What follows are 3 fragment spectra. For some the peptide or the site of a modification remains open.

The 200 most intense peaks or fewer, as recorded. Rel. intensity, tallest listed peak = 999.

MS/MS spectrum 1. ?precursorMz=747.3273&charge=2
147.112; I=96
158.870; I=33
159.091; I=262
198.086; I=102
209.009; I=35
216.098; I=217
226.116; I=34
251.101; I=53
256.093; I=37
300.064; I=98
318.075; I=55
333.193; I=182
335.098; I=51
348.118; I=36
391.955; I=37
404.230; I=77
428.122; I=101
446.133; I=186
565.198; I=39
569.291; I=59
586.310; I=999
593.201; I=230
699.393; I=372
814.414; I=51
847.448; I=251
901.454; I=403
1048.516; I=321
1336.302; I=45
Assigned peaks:
586.310	y4
901.454	y7
699.393	y5
1048.516	y8
159.091	imm. W
593.201	b5
216.098	internal SQ
446.133	b4
198.086	internal SQ-18
428.122	b4-18
300.064	b3-18
318.075	b3
814.414	y6
226.116	internal PQ
Sequences that fit:
1. C[Pyro-carbamidomethyl]SSQFSDLPQWR (70%)

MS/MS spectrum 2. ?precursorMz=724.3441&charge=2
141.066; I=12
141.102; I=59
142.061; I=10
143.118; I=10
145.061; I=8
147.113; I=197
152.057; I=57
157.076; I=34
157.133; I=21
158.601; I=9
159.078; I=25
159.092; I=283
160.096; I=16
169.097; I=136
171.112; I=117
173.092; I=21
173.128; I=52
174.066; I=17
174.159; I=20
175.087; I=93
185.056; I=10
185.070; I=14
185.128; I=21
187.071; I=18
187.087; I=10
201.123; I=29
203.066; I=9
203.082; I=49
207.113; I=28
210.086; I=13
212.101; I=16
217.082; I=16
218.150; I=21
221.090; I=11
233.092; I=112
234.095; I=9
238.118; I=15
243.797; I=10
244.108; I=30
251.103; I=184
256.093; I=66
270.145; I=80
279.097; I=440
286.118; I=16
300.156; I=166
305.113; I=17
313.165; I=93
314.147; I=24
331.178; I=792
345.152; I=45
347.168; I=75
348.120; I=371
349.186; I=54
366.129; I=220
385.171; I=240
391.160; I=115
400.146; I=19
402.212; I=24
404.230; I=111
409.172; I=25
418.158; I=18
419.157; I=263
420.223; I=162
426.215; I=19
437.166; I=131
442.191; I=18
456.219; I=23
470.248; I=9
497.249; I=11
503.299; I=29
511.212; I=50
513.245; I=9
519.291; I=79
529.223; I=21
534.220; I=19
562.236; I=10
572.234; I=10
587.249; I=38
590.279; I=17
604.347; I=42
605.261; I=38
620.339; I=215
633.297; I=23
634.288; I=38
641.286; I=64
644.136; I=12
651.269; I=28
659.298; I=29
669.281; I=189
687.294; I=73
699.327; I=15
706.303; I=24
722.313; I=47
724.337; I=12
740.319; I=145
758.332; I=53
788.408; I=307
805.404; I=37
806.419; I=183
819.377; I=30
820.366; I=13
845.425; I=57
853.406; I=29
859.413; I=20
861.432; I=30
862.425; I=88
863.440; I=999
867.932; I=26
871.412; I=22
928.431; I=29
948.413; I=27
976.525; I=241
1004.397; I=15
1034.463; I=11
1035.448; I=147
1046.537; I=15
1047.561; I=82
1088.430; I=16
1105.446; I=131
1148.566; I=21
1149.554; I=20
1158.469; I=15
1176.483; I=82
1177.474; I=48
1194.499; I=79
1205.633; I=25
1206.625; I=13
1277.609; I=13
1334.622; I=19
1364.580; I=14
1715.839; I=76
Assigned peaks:
159.092	imm. W
147.113	y1
300.156	b3
1035.448	y8
171.112	b2
819.377	y6
201.123	y2-17
659.298	y11-17(2+)
948.413	y7
633.297	y5
218.150	y2
160.096	imm. W 13C
143.118	a2
Sequences that fit:
1. LGELSQ[Deamidated]WWNDAK (80%)

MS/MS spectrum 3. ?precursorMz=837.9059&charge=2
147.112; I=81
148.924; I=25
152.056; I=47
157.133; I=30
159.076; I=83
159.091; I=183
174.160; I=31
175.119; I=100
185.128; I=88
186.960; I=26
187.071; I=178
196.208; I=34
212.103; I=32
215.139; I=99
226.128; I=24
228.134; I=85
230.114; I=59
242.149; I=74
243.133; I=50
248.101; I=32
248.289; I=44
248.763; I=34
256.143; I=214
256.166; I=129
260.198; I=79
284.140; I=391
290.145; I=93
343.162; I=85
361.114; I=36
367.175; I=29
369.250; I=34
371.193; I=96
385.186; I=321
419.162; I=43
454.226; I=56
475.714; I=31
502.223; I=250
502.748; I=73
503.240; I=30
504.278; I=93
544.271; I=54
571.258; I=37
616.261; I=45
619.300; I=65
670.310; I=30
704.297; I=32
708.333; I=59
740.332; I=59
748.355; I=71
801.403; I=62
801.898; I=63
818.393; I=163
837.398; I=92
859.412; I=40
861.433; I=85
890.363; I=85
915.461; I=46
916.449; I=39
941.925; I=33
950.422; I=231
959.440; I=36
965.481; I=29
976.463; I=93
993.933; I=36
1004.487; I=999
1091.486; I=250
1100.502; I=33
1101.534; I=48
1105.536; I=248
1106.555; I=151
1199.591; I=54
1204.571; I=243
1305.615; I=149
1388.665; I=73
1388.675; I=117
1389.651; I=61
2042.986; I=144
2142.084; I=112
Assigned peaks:
1004.487	y8
385.186	internal PWT
1105.536	y9
159.091	imm. W
187.071	b2
837.398	parent(2+)
159.076	a2
147.112	y1
260.198	y2
502.748	y8(2+)
1388.665	y11
454.226	y7(2+)
544.271	y9-18(2+)
616.261	internal PC[Carbamidomethyl]MQV
367.175	internal PWT-18
Sequences that fit:
1. GEVPWTPC[Carbamidomethyl]MQVELK picked at isotope +1 (99%)

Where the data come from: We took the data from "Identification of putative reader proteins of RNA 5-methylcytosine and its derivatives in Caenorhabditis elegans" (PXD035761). Material from Caenorhabditis elegans was analysed. Whole-worm lysate pulldown with biotinylated modified RNA baits; TCEP reduction, iodoacetamide alkylation, Lys-C/trypsin digestion, C18 desalting; nano RP-LC (50 cm EASY-Spray C18, 4 h gradient) on Q Exactive, DDA top-15 HCD; MaxQuant, iBAQ. Protease used: trypsin. Recorded on Q Exactive. Peaks come from MaxQuant's processed lists, in which most multiply charged fragments are given as 1+.